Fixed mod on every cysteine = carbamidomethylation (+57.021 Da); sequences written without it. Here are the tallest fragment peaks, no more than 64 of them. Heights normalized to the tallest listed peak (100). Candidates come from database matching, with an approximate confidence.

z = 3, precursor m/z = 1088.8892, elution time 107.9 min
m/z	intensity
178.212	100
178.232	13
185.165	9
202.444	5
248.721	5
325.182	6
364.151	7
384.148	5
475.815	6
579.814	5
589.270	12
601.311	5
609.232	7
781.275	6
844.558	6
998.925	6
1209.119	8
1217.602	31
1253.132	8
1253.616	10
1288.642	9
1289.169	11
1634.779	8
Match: VLTFDLAAPTVNQFLTQYFLHQQPANCK
Match probability: 60%
Other possibilities: something unlisted [40%]
Assigned peaks: 589.270 y5; 1634.779 y13; 1217.602 y20++; 1253.132 y21++; 1288.642 y22++; 185.165 a2; 364.151 internal-TFD

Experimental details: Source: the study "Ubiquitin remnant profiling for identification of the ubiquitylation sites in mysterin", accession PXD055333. Sample from Homo sapiens. Sample details: strain: HEK293T; material: cells; genotype: mysterin RING finger and RZ finger mutant (H4014N/H4509A) overexpression; extract: K-ε-GG ubiquitin remnant peptide enrichment. Digestion of the proteins employed trypsin. Instrument and fragmentation method: Orbitrap Fusion Lumos, HCD.